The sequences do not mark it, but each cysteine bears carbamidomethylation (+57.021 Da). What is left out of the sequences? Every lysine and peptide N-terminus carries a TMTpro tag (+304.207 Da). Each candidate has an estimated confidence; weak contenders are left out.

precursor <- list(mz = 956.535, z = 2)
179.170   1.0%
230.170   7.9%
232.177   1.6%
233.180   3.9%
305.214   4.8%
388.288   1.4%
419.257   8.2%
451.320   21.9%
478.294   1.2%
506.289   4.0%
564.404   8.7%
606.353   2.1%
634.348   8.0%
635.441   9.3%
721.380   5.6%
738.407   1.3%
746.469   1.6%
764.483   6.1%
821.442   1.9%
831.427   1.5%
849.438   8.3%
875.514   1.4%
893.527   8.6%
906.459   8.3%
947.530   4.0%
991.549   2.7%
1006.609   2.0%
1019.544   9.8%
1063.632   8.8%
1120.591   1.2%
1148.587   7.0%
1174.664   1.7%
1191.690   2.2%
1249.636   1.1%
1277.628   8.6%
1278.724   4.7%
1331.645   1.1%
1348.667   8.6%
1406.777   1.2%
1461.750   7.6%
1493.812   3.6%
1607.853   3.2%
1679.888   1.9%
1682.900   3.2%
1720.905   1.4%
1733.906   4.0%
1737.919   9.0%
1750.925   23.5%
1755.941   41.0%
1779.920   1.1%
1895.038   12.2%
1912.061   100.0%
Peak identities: 451.320 (y1 +K) | 564.404 (y2 +L) | 635.441 (y3 +A) | 764.483 (y4 +E) | 893.527 (y5 +E) | 1006.609 (y6 +I) | 1063.632 (y7 +G) | 1191.690 (y8 +Q) | 1278.724 (y9 +S) | 1406.777 (y10 +Q) | 1493.812 (y11 +S) | 419.257 (b1 +N) | 506.289 (b2 +S) | 634.348 (b3 +Q) | 721.380 (b4 +S) | 849.438 (b5 +Q) | 906.459 (b6 +G) | 1019.544 (b7 +I) | 1148.587 (b8 +E) | 1277.628 (b9 +E) | 1348.667 (b10 +A) | 1461.750 (b11 +L) | 746.469 (y4-18) | 875.514 (y5-18) | 1174.664 (y8-17) | 738.407 (y11-18^2) | 831.427 (b5-18) | 1331.645 (b10-17) | 478.294 (a2) | 606.353 (a3) | 821.442 (a5) | 991.549 (a7) | 1120.591 (a8) | 1249.636 (a9) | 947.530 (precursor-18^2) | 1912.061 (precursor) | 305.214 (whole tag)
Best candidate: NSQSQGIEEALK
Assignment confidence: near certain, 99%
Calculated monoisotopic mass: 1911.0559 Da
Matched intensity: 71%
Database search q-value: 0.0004
Protein: Vinculin (VCL, A0A9F2N7E9)
Residues: 217-228
Residues the ladder does not order: none

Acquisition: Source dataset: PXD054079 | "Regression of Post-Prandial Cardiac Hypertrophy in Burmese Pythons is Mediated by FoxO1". Sample from Python bivittatus. Conditions of this sample: material: heart ventricle tissue; mixed: pooled feeding timepoints (TMT multiplex). Protein cleavage by trypsin. Measured on Q Exactive HF-X. Fragment m/z values are singly charged equivalents where a charge could be assigned, and as recorded otherwise.